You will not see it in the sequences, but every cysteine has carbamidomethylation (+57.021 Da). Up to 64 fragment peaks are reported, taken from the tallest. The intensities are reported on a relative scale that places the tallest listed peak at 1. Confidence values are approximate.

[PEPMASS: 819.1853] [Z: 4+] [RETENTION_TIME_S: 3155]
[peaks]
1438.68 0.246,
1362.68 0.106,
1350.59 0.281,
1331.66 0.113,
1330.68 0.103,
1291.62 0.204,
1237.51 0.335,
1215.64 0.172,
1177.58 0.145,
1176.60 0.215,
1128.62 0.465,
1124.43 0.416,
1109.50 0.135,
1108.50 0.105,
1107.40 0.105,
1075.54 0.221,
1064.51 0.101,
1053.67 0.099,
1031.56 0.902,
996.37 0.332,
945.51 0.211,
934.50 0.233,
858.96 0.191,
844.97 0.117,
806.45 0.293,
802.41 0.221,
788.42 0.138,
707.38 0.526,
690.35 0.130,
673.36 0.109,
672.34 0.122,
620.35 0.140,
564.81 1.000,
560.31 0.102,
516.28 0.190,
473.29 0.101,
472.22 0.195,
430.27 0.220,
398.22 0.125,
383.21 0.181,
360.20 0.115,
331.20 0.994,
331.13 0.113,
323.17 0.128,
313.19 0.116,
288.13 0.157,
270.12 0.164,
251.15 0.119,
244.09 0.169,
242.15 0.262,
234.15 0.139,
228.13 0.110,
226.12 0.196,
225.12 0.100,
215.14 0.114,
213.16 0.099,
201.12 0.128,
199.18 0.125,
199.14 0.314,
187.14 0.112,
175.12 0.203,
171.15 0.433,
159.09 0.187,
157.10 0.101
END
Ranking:
#1 IQAGKN[Deamidated]TTVGKDELFVIQDSPPQVSFIGQR, more likely than not, 75%
#2 something else, less likely, 25%
Precursor neutral mass: 3272.712 Da
Peak annotations:
175.12,y1
225.12,b2-NH3
242.15,b2
313.19,b3
323.17,int PPQ
331.13,int QDS
360.20,y3
473.29,y4
516.28,y9++
564.81,y10++
620.35,y5
672.34,b13++
690.35,y6-NH3
707.38,y6
802.41,b15++
806.45,y7
934.50,y8
1031.56,y9
1128.62,y10
1215.64,y11
1330.68,y12

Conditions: Digestion protease: trypsin. Note that the instrument was Orbitrap Fusion Lumos.